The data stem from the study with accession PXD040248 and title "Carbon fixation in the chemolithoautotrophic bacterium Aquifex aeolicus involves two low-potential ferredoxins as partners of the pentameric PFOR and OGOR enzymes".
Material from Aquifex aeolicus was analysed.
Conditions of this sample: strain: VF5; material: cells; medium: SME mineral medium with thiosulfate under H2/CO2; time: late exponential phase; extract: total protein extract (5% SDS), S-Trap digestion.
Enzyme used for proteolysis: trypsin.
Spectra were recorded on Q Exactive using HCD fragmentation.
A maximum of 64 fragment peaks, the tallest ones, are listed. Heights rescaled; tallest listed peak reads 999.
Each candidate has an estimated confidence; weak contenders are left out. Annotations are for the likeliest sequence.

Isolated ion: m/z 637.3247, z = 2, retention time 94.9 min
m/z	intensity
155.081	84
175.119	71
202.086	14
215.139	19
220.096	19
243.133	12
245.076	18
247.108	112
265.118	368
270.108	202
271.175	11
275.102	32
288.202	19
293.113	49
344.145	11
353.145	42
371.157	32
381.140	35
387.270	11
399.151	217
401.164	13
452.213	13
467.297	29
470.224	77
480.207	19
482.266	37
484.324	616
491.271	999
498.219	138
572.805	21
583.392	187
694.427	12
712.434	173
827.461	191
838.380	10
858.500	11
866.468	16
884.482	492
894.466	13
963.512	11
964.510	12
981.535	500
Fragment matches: {"y1": 175.119, "y2": 288.202, "y3": 387.270, "y4": 484.324, "y5": 583.392, "y6": 712.434, "y7": 827.461, "y8": 884.482, "y9": 981.535, "y9²⁺": 491.271, "y10²⁺": 572.805, "b2": 293.113, "y2-NH3": 271.175, "y4-NH3": 467.297, "y6-H2O": 694.427, "y8-H2O": 866.468, "y9-NH3": 964.510, "y9-H2O²⁺": 482.266, "b2-H2O": 275.102, "a2": 265.118, "int PG": 155.081, "int DE": 245.076, "int PGD": 270.108, "int DEV": 344.145, "int PGDE": 399.151, "int GDEV": 401.164, "int PGDEV": 498.219}
ID: EYPGDEVPVIR [0.99]
Modified residues: none; Chemical formula: C57H88N14O19; Order taken from the database: none